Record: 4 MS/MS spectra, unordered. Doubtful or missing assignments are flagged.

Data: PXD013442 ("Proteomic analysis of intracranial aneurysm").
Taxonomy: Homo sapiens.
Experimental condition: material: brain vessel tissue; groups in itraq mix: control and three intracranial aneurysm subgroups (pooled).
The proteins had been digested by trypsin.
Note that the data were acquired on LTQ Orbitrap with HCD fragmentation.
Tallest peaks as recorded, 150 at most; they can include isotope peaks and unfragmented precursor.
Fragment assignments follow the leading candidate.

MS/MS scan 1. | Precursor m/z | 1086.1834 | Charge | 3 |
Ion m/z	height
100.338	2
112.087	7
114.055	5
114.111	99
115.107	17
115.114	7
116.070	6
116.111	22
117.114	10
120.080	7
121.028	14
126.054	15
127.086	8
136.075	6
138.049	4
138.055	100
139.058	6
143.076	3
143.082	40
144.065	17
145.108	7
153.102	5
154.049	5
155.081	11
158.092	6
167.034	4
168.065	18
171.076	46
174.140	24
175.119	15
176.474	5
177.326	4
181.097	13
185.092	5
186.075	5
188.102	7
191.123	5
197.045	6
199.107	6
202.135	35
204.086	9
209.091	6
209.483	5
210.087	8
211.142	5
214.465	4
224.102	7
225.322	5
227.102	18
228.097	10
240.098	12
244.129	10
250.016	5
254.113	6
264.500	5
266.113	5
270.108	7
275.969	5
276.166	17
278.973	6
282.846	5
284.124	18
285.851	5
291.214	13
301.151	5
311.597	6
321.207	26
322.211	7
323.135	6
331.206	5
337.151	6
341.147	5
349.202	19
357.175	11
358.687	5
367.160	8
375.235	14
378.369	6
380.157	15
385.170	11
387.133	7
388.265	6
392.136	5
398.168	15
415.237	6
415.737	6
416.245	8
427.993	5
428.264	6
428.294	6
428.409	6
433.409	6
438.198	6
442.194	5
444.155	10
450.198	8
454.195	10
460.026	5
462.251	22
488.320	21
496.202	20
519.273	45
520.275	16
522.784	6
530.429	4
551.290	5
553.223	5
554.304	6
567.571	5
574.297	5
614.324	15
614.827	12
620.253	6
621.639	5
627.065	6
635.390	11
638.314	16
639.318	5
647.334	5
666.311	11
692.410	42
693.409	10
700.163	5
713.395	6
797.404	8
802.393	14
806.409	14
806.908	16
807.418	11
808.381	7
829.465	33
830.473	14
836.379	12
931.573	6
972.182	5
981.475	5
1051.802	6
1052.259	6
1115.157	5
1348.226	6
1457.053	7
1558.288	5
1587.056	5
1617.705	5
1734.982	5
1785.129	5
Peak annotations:
112.087: R-NH3 immonium
114.111: tag reporter
115.107: tag reporter
115.114: tag reporter
116.111: tag reporter
117.114: tag reporter
120.080: F immonium
145.108: tag ion
158.092: y1-NH3
175.119: y1
270.108: int(GPD)
276.166: y2
284.124: int(P[Oxidation]GP[Oxidation])
321.207: a2
322.211: a2+i
341.147: int(GP[Oxidation]P[Oxidation]G)
349.202: b2
375.235: y3
385.170: int(P[Oxidation]P[Oxidation]GT)
415.237: y7(2+)
415.737: y7(2+)+i
454.195: int(P[Oxidation]GP[Oxidation]P[Oxidation]G)
462.251: b3
488.320: y4
496.202: int(P[Oxidation]P[Oxidation]GPD)
519.273: b4
520.275: b4+i
553.223: int(P[Oxidation]P[Oxidation]GPDG)
614.324: y11(2+)
614.827: y11(2+)+i
635.390: y5
692.410: y6
693.409: y6+i
797.404: y15-H2O(2+)
802.393: b7
806.409: y15(2+)
806.908: y15(2+)+i
829.465: y7
830.473: y7+i
Proposed peptide: [iTRAQ4plex]-GFP[Oxidation]GP[Oxidation]P[Oxidation]GPDGLP[Oxidation]GSM[Oxidation]GP[Oxidation]P[Oxidation]GTPSVDHGFLVTR, probability 0.20; alternatively [iTRAQ4plex]-GFP[Oxidation]GP[Oxidation]P[Oxidation]GP[Oxidation]DGLP[Oxidation]GSMGP[Oxidation]P[Oxidation]GTPSVDHGFLVTR, probability 0.10

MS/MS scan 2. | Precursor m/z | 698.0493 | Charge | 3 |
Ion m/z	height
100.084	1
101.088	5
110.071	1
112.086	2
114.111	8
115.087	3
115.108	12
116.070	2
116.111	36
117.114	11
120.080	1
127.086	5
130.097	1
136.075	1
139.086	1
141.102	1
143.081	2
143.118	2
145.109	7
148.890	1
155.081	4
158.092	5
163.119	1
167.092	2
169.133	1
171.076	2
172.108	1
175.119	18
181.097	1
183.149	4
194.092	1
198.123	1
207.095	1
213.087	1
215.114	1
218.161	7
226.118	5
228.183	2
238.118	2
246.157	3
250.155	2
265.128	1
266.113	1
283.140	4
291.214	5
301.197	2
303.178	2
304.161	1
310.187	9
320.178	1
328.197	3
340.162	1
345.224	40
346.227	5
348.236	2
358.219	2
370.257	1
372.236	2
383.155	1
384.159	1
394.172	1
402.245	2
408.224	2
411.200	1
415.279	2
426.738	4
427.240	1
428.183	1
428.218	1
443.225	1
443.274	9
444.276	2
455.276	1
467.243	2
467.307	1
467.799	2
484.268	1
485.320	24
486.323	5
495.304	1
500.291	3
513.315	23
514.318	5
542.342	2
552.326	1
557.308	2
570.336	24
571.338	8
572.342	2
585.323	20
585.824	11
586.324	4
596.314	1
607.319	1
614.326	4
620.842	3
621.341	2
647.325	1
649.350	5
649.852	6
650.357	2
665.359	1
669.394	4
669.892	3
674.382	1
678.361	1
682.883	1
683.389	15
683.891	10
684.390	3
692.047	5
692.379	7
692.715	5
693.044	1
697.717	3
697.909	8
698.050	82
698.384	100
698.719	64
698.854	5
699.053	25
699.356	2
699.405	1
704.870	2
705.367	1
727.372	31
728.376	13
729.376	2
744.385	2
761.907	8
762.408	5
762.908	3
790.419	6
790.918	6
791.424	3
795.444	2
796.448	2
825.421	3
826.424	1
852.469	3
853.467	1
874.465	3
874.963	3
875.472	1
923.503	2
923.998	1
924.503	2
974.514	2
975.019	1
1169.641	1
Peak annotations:
112.086: R-NH3 immonium
114.111: tag reporter
115.108: tag reporter
116.111: tag reporter
117.114: tag reporter
127.086: int(GP-CO)
143.081: int(P[Oxidation]G-CO)
145.109: tag ion
155.081: int(GP)
158.092: y1-NH3
171.076: int(P[Oxidation]G)
175.119: y1
198.123: int(PQ-CO)
213.087: int(PD)
218.161: a1
226.118: int(PQ)
246.157: b1
283.140: int(GPQ)
303.178: b2
328.197: y3-NH3
340.162: int(GPQG)
345.224: y3
346.227: y3+i
372.236: a3
383.155: int(P[Oxidation]GPD)
443.225: y4-NH3
443.274: int(P[Oxidation]GK[iTRAQ4plex])
444.276: int(P[Oxidation]GK[iTRAQ4plex])+i
485.320: a4
486.323: a4+i
495.304: b4-H2O
500.291: y8(2+)
513.315: b4
514.318: b4+i
542.342: a5
552.326: b5-H2O
557.308: y5
570.336: b5
571.338: b5+i
572.342: b5+2i
585.323: y10(2+)
585.824: y10(2+)+i
586.324: y10(2+)+2i
596.314: y6-H2O
614.326: y6
620.842: y11(2+)
621.341: y11(2+)+i
649.350: y12(2+)
649.852: y12(2+)+i
650.357: y12(2+)+2i
674.382: b12-H2O(2+)
683.389: b12(2+)
683.891: b12(2+)+i
684.390: b12(2+)+2i
692.047: parent-H2O(3+)
692.379: parent-H2O(3+)+i
692.715: parent-H2O(3+)+2i
693.044: parent-H2O(3+)+3i
698.050: parent(3+)
698.384: parent(3+)+i
698.719: parent(3+)+2i
699.053: parent(3+)+3i
704.870: y13-NH3(2+)
705.367: y13-NH3(2+)+i
727.372: y7
728.376: y7+i
729.376: y7+2i
761.907: y14(2+)
762.408: y14(2+)+i
762.908: y14(2+)+2i
790.419: y15(2+)
790.918: y15(2+)+i
791.424: y15(2+)+2i
795.444: b7
796.448: b7+i
852.469: b8
853.467: b8+i
874.465: b16(2+)
874.963: b16(2+)+i
875.472: b16(2+)+2i
923.503: b9
1169.641: y10
Proposed peptide: [iTRAQ4plex]-TGPIGPQGAP[Oxidation]GK[iTRAQ4plex]P[Oxidation]GPDGLR, probability 0.75

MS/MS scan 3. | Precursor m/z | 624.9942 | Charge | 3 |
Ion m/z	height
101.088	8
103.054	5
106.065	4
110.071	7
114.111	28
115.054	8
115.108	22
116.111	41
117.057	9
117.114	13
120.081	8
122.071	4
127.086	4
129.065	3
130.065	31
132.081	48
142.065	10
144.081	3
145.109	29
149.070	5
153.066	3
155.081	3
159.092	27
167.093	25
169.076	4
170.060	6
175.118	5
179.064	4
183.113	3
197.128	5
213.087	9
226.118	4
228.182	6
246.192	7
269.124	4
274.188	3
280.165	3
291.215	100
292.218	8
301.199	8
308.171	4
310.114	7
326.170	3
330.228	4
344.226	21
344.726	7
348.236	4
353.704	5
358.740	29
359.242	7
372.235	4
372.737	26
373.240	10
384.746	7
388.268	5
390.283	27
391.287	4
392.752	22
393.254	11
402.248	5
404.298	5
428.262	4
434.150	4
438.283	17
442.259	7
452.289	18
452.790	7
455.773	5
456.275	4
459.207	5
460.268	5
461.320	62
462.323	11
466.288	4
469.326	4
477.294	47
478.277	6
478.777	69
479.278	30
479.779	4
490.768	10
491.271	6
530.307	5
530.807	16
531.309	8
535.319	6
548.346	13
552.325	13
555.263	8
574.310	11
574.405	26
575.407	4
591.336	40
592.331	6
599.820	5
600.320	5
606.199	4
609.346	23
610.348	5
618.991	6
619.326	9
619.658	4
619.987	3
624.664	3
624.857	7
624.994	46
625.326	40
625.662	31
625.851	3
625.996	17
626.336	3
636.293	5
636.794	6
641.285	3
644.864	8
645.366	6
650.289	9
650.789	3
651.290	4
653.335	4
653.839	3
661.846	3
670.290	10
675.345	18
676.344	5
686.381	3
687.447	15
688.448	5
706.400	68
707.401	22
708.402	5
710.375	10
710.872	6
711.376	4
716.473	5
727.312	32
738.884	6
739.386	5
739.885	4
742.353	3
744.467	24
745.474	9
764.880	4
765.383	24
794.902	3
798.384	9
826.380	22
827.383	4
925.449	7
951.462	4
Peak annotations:
110.071: H immonium
114.111: tag reporter
115.108: tag reporter
116.111: tag reporter
117.114: tag reporter
145.109: tag ion
159.092: W immonium
274.188: y1-NH3
291.215: y1
292.218: y1+i
384.746: y5(2+)
390.283: y2
391.287: y2+i
428.262: b3-H2O
442.259: y6(2+)
461.320: y3
462.323: y3+i
478.277: int(H[Carbamidomethyl]LAV)
574.405: y4
575.407: y4+i
599.820: y8(2+)
600.320: y8(2+)+i
618.991: parent-H2O(3+)
619.326: parent-H2O(3+)+i
619.658: parent-H2O(3+)+2i
624.994: parent(3+)
625.326: parent(3+)+i
625.662: parent(3+)+2i
625.996: parent(3+)+3i
641.285: b9-H2O(2+)
650.289: b9(2+)
650.789: b9(2+)+i
651.290: b9(2+)+2i
675.345: b5
676.344: b5+i
742.353: b11(2+)
764.880: y11(2+)
Proposed peptide: [iTRAQ4plex]-SLTNDWEDH[Carbamidomethyl]LAVK[iTRAQ4plex], probability 0.90
Modified residues: an iTRAQ 4-plex tag on the N-terminus, carbamidomethylation on H9 and an iTRAQ 4-plex tag on K13
Molecular formula: C77[13C]6H129N21[15N]2O26
Intensity explained: 35%

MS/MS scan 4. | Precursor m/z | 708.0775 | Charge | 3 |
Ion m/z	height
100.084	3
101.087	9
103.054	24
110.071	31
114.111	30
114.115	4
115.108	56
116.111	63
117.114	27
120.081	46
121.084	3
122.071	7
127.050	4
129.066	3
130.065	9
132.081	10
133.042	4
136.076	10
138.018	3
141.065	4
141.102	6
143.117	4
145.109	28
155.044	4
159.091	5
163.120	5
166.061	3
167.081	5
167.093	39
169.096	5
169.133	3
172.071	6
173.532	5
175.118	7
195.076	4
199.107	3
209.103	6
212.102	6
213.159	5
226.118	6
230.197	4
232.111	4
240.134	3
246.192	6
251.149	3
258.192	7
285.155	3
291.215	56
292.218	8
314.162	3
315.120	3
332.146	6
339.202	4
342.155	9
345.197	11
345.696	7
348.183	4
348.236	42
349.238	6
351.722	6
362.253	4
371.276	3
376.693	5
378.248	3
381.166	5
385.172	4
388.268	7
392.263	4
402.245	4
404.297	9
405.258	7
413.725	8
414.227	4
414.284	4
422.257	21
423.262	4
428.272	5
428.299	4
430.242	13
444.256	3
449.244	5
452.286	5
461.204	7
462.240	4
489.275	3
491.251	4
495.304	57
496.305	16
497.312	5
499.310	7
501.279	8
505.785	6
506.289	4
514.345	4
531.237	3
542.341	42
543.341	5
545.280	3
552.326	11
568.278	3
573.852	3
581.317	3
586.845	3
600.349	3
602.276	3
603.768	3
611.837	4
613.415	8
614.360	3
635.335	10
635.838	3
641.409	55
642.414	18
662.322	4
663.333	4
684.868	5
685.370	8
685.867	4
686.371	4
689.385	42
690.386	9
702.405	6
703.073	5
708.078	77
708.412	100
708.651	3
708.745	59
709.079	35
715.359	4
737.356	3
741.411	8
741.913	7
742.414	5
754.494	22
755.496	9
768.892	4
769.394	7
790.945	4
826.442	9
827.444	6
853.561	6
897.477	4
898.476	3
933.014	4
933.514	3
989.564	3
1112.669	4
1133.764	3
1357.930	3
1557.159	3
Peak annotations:
110.071: H immonium
114.111: tag reporter
114.115: tag reporter
115.108: tag reporter
116.111: tag reporter
117.114: tag reporter
120.081: F immonium
121.084: F immonium+i
133.042: C(cam) immonium
145.109: tag ion
172.071: int(GN)
209.103: int(AH)
213.159: int(VL)
230.197: a1
258.192: b1
285.155: int(LGN)
291.215: y1
292.218: y1+i
314.162: int(H[Carbamidomethyl]F-CO)
332.146: int(HH[Carbamidomethyl])
342.155: int(H[Carbamidomethyl]F)
345.197: y4(2+)
345.696: y4(2+)+i
348.236: y2
349.238: y2+i
371.276: b2
413.725: y5(2+)
414.227: y5(2+)+i
428.299: b3
449.244: y6(2+)
495.304: y3
496.305: y3+i
497.312: y3+2i
505.785: y7(2+)
506.289: y7(2+)+i
514.345: a4
542.341: b4
543.341: b4+i
613.415: a5
635.335: y9(2+)
635.838: y9(2+)+i
641.409: b5
642.414: b5+i
684.868: y10(2+)
685.370: y10(2+)+i
685.867: y10(2+)+2i
686.371: y10(2+)+3i
689.385: y4
690.386: y4+i
702.405: parent-NH3(3+)
708.078: parent(3+)
708.412: parent(3+)+i
708.745: parent(3+)+2i
709.079: parent(3+)+3i
741.411: y11(2+)
741.913: y11(2+)+i
742.414: y11(2+)+2i
754.494: b6
755.496: b6+i
790.945: y12(2+)
826.442: y5
827.444: y5+i
853.561: b7
897.477: y6
898.476: y6+i
933.014: y15(2+)
933.514: y15(2+)+i
1112.669: b9
Proposed peptide: [iTRAQ4plex]-LLGNVLVC[Carbamidomethyl]VLAHH[Carbamidomethyl]FGK[iTRAQ4plex], probability 0.75